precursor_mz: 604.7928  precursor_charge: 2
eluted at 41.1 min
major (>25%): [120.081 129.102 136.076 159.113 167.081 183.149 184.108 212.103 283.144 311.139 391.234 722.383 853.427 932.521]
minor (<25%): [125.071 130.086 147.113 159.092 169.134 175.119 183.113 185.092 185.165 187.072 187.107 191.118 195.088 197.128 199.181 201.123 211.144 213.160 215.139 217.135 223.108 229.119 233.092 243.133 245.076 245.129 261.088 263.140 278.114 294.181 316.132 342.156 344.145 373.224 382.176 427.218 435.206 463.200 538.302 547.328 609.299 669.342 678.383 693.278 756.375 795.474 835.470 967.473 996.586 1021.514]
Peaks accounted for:
- 147.11: y1
- 294.18: y2
- 391.23: y3
- 538.30: y4
- 669.34: y5
- 756.38: y6
- 853.43: y7
- 427.22: y7(2+)
- 967.47: y8
- 129.10: y1-H2O
- 130.09: y1-NH3
- 373.22: y3-H2O
- 316.13: int(PSM)
- 463.20: int(PSMF)
- 120.08: Imm-F
Sequences that fit:
1. GSPNPSMFPFK (0.99)
Modifications: none; Elemental formula: C56H81N13O15S; Monoisotopic mass: 1207.5696 Da; Precursor error: +1.2 ppm; From protein: Kynurenine/alpha-aminoadipate aminotransferase, mitochondrial (Aadat, Q9WVM8); Location: 39-49; Neutral mass: 1207.571 Da; Order not shown by the fragments: G1-P3

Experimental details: Species: Mus musculus. Recorded for this sample: material: kidney mitochondrial membranes; genotype: wild type; health: healthy; time: age 4-5 weeks. Protein cleavage by trypsin. Instrument and fragmentation method: Q Exactive HF, HCD.